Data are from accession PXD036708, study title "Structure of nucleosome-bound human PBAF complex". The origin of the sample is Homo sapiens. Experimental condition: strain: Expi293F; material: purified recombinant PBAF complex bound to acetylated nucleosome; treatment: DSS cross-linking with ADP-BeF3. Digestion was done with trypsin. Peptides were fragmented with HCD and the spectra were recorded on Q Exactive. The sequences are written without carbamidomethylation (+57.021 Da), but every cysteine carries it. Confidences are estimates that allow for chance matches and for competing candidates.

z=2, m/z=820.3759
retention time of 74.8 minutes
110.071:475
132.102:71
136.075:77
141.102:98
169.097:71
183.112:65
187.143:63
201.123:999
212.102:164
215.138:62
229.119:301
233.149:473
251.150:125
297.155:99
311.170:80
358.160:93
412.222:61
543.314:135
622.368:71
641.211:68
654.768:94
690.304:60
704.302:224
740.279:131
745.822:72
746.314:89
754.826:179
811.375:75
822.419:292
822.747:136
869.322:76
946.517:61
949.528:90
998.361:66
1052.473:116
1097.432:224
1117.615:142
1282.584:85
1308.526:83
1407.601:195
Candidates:
1. DLEGDEDSHVPNVTL, probability 99%
Monoisotopic mass: 1638.7373 Da; Error: -0.0 ppm; Matched intensity: 69%; Bonds covered: 7 of 14; From protein: Protein polybromo-1 (PBRM1, Q86U86); Organism: Homo sapiens; Precursor neutral mass: 1638.737 Da; Termini: one end was not made by the enzyme
Interpreted peaks: [(110.07, "imm H"), (132.10, "y_1"), (201.12, "a_2"), (212.10, "internal-PN"), (215.14, "y_2-H2O"), (229.12, "b_2"), (233.15, "y_2"), (311.17, "internal-VPN"), (358.16, "b_3"), (543.31, "y_5"), (654.77, "b_12²⁺"), (704.30, "b_13²⁺"), (745.82, "b_14-H2O²⁺"), (746.31, "b_14-NH3²⁺"), (754.83, "b_14²⁺"), (811.38, "precursor-H2O²⁺"), (998.36, "b_9"), (1097.43, "b_10"), (1282.58, "y_12"), (1308.53, "b_12"), (1407.60, "b_13")]